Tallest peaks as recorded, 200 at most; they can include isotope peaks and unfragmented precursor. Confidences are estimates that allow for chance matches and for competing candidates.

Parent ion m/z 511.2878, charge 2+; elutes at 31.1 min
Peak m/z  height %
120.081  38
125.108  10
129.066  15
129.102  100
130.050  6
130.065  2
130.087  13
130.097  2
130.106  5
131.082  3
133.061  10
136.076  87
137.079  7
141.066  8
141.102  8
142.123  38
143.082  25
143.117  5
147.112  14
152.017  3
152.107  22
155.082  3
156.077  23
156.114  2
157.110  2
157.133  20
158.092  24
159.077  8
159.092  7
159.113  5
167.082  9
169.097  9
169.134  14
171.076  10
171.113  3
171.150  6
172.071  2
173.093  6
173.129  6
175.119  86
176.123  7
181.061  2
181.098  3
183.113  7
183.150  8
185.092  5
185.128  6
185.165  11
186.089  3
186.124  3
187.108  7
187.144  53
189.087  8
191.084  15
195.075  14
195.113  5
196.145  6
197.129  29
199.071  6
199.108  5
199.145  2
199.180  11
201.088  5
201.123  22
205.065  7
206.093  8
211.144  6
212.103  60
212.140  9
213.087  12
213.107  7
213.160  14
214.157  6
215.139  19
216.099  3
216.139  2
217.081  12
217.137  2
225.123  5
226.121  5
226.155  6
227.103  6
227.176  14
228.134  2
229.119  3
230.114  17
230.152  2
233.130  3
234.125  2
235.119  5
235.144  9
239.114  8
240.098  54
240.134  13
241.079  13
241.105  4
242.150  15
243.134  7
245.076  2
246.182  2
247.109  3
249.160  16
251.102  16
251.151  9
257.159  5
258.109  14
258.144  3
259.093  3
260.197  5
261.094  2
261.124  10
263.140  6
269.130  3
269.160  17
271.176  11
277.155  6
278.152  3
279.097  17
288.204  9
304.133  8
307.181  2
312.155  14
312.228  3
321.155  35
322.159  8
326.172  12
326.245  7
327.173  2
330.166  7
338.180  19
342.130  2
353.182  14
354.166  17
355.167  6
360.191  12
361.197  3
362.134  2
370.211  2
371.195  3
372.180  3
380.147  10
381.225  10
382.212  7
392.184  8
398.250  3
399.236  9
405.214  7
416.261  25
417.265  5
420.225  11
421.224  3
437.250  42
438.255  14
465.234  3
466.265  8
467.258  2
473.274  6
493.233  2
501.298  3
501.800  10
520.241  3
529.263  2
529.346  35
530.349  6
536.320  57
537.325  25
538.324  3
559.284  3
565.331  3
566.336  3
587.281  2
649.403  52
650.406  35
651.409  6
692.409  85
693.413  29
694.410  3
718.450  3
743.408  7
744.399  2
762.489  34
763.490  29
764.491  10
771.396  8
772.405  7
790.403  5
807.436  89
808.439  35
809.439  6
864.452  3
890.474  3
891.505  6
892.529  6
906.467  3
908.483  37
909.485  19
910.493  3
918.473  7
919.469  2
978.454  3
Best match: LTDYIQIR
Probability correct: 99%
Mods: none | Formula: C46H76N12O14 | Precursor error: +0.6 ppm | Explained intensity: 32% | Measured neutral mass: 1020.561 Da | Cleavage: one end was not made by the enzyme | Order taken from the database: none
Assignments: 175.119 y1 | 288.204 y2 | 416.261 y3 | 529.346 y4 | 692.409 y5 | 807.436 y6 | 908.483 y7 | 215.139 b2 | 330.166 b3 | 493.233 b4 | 157.110 y1-H2O | 158.092 y1-NH3 | 271.176 y2-NH3 | 398.250 y3-H2O | 399.236 y3-NH3 | 790.403 y6-NH3 | 890.474 y7-H2O | 197.129 b2-H2O | 312.155 b3-H2O | 187.144 a2 | 465.234 a4 | 362.134 TDY-H2O internal | 380.147 TDY internal | 392.184 DYI internal | 405.214 YIQ internal | 520.241 DYIQ internal | 136.076 immonium Y | 137.079 immonium Y isotope | 176.123 y1 isotope | 417.265 y3 isotope | 530.349 y4 isotope | 693.413 y5 isotope | 694.410 y5 2nd isotope | 808.439 y6 isotope | 809.439 y6 2nd isotope | 909.485 y7 isotope | 910.493 y7 2nd isotope

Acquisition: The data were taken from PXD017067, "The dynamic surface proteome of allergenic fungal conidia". The sample: organism: Alternaria alternata; material: resting conidia. Protease: trypsin. Instrument: Q Exactive.